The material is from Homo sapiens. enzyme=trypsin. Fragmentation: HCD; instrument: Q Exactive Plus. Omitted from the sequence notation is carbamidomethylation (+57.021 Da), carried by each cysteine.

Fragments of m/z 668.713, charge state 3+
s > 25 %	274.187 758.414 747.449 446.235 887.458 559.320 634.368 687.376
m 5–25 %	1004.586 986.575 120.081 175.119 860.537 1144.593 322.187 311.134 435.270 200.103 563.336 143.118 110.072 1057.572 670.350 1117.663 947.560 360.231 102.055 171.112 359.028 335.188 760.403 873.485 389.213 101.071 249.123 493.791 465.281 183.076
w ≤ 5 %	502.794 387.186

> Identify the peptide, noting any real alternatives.
LAHIQALISGIEAQLGDVR
How sure: confident, 99%

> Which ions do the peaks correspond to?
175.119 y1
274.187 y2
389.213 y3
446.235 y4
559.320 y5
687.376 y6
758.414 y7
887.458 y8
1057.572 y10
1144.593 y11
322.187 b3
435.270 b4
563.336 b5
634.368 b6
747.449 b7
860.537 b8
947.560 b9
1004.586 b10
502.794 b10^2
1117.663 b11
670.350 y6-NH3
335.188 y6-H2O^2
465.281 b9-H2O^2
986.575 b10-H2O
493.791 b10-H2O^2
143.118 internal-GI-CO
171.112 internal-GI
200.103 internal-QA
387.186 internal-SGIE
101.071 immonium Q
102.055 immonium E
110.072 immonium H

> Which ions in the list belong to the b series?
b3, b4, b5, b6, b7, b8, b9, b10 and b11.